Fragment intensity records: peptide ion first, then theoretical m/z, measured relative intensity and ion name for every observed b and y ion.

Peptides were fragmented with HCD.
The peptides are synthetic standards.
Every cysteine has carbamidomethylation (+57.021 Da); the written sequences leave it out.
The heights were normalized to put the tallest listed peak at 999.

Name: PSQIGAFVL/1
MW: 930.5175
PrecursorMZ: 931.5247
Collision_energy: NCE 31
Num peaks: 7
185.092 60 b2
313.151 999 b3
426.235 310 b4
483.256 130 b5
554.293 370 b6
701.362 330 b7
800.430 170 b8

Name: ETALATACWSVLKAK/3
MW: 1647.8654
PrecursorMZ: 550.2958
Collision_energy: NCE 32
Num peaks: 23
147.113 90 y1
218.150 190 y2
231.098 70 b2
302.135 40 b3
346.245 170 y3
416.258 10 y7(2+)
459.329 200 y4
486.256 10 b5
496.273 350 y8(2+)
531.792 320 y9(2+)
558.397 120 y5
582.316 599 y10(2+)
587.304 50 b6
617.834 999 y11(2+)
645.429 440 y6
674.376 220 y12(2+)
709.895 170 y13(2+)
818.371 10 b8
831.509 470 y7
991.539 330 y8
1062.576 210 y9
1163.624 100 y10
1234.661 70 y11

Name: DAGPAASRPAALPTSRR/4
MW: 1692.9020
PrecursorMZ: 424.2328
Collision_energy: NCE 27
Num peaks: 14
175.119 20 y1
187.071 100 b2
244.093 20 b3
308.680 40 y5(2+)
404.570 40 y11(3+)
428.249 120 y12(3+)
451.928 230 y13(3+)
484.279 340 y14(3+)
484.785 20 y9(2+)
503.287 999 y15(3+)
526.966 30 y16(3+)
616.353 30 y5
641.871 10 y12(2+)
677.389 30 y13(2+)

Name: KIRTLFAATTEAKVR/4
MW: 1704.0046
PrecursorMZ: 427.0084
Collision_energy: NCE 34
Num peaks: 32
175.119 350 y1
201.645 50 y3(2+)
237.163 310 y4(2+)
250.171 20 b4(2+)
274.187 519 y2
301.685 50 y5(2+)
306.713 60 b5(2+)
352.208 230 y6(2+)
380.247 50 b6(2+)
398.287 10 b3
402.282 559 y3
402.732 320 y7(2+)
415.766 190 b7(2+)
438.251 250 y8(2+)
451.285 180 b8(2+)
473.319 999 y4
473.769 190 y9(2+)
488.616 30 y13(3+)
499.335 40 b4
501.808 50 b9(2+)
526.310 110 y14(3+)
547.304 60 y10(2+)
602.362 619 y5
612.419 70 b5
703.410 490 y6
759.488 60 b6
804.457 230 y7
830.525 90 b7
875.495 110 y8
901.562 60 b8
946.532 20 y9
1002.609 20 b9

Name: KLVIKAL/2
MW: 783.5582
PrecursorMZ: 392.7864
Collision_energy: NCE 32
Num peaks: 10
132.102 782 y1
203.139 261 y2
242.186 956 b2
331.234 999 y3
341.255 261 b3
444.318 304 y4
454.339 304 b4
543.386 391 y5
582.434 87 b5
656.471 217 y6

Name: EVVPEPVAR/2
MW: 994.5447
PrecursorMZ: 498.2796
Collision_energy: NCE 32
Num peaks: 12
175.119 40 y1
221.642 20 y4(2+)
229.118 320 b2
246.156 10 y2
328.187 20 b3
334.690 220 y6(2+)
384.224 30 y7(2+)
442.277 430 y4
571.320 50 y5
651.335 20 b6
668.373 999 y6
767.441 130 y7

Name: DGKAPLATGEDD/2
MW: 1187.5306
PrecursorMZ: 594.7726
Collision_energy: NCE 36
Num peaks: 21
134.045 430 y1
173.056 40 b2
249.072 999 y2
291.666 20 b6(2+)
301.151 140 b3
372.188 559 b4
377.708 30 b8(2+)
378.114 50 y3
406.219 20 b9(2+)
435.136 70 y4
469.241 70 b5
536.183 130 y5
582.325 350 b6
607.221 50 y6
653.362 370 b7
754.409 120 b8
811.431 90 b9
817.357 60 y8
940.473 50 b10
1055.500 10 b11
1073.511 10 y11

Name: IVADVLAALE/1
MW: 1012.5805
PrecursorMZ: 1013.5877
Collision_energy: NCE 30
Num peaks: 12
148.060 20 y1
213.160 250 b2
261.145 90 y2
284.197 250 b3
332.182 30 y3
399.224 999 b4
498.292 719 b5
516.303 40 y5
611.376 250 b6
682.413 400 b7
753.451 320 b8
866.535 40 b9

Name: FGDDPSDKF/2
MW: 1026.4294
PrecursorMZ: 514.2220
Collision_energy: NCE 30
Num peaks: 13
166.086 539 y1
205.097 390 b2
294.181 200 y2
297.150 60 y5(2+)
320.124 250 b3
409.208 90 y3
435.151 330 b4
496.240 130 y4
593.293 999 y5
708.320 180 y6
823.347 250 y7
862.358 100 b8
880.368 709 y8

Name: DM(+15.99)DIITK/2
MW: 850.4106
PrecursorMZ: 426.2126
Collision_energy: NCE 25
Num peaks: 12
147.113 400 y1
248.160 549 y2
263.070 220 b2
361.245 320 y3
368.699 110 y6(2+)
378.097 230 b3
474.329 230 y4
491.181 190 b4
589.356 999 y5
604.265 40 b5
705.312 30 b6
736.391 40 y6

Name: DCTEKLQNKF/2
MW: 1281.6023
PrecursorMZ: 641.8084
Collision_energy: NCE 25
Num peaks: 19
166.086 189 y1
276.065 641 b2
294.181 339 y2
377.113 75 b3
408.224 207 y3
504.280 170 y8(2+)
506.155 132 b4
536.283 151 y4
559.269 565 b9(2+)
584.295 999 y9(2+)
634.250 57 b5
649.367 264 y5
747.334 245 b6
777.462 302 y6
875.393 396 b7
906.504 207 y7
989.436 377 b8
1007.552 358 y8
1117.531 75 b9